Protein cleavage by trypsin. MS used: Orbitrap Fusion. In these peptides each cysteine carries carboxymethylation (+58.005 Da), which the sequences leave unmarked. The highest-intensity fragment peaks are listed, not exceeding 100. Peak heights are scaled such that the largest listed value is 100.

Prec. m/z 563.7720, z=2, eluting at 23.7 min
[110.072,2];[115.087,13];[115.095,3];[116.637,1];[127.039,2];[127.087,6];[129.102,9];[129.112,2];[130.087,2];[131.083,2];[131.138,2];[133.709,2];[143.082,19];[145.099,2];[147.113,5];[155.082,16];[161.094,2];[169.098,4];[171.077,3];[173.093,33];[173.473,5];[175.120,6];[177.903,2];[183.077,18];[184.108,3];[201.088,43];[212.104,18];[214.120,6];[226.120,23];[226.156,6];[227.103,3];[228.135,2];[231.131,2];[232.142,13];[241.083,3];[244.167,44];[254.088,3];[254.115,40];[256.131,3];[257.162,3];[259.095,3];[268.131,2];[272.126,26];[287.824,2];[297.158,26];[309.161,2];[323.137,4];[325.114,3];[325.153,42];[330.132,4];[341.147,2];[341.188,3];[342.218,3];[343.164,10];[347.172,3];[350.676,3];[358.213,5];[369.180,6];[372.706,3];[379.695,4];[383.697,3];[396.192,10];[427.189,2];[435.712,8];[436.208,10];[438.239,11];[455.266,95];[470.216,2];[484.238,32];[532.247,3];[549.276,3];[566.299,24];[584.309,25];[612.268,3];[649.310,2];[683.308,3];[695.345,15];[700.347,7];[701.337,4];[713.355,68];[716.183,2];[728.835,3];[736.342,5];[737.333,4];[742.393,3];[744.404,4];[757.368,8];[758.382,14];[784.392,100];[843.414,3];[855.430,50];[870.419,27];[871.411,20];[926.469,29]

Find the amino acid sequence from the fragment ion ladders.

A neutral mass of 1125.529 Da follows from the precursor at m/z 563.7720 with charge 2+.

y ions read from the C-terminal end; the starting point is water plus a proton (19.018):
y1 147.113: +128.095 = K
y2 244.167: +97.054 = P
y3 358.213: +114.046 = N
y4 455.266: +97.053 = P
y5 584.309: +129.043 = E
y6 713.355: +129.046 = E
y7 784.392: +71.037 = A
y8 855.430: +71.038 = A
y9 926.469: +71.039 = A
Subtracting the last y ion from MH+: 200.07 = a gap, perhaps A + E

b series, read from the N-terminus, starting from a proton (1.007):
b2 201.088: +200.081 = a gap, perhaps A + E
b3 272.126: +71.038 = A
b4 343.164: +71.038 = A

Together the steps give [gap 200.081]AAAEEPNPK, with each open stretch written as its mass.

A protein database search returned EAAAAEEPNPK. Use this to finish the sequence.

200.081 Da is EA, whose residues add up to 200.080.
Calculated mass 1125.530 Da; observed 1125.529 Da.

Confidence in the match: 99%
Fragment matches:
ion	m/z
y_1	147.11
y_2	244.17
y_3	358.21
y_4	455.27
y_5	584.31
y_6	713.36
y_7	784.39
y_8	855.43
y_9	926.47
b_2	201.09
b_3	272.13
b_4	343.16
y_1-H2O	129.10
y_1-NH3	130.09
y_2-H2O	226.16
y_3-NH3	341.19
y_4-NH3	438.24
y_5-H2O	566.30
y_6-H2O	695.35
y_7-H2O 2+	383.70
b_2-H2O	183.08
b_3-H2O	254.12
b_4-H2O	325.15
b_5-H2O	396.19
a_2	173.09
internal AA-CO	115.09
internal AA	143.08
internal PN-CO	184.11
internal PN	212.10
internal AAA	214.12
internal EP	227.10
internal EE-H2O	241.08
internal EE	259.10
internal PNP	309.16
internal EPN-H2O	323.14
internal AEE	330.13
internal EPN	341.15
internal AEEP	427.19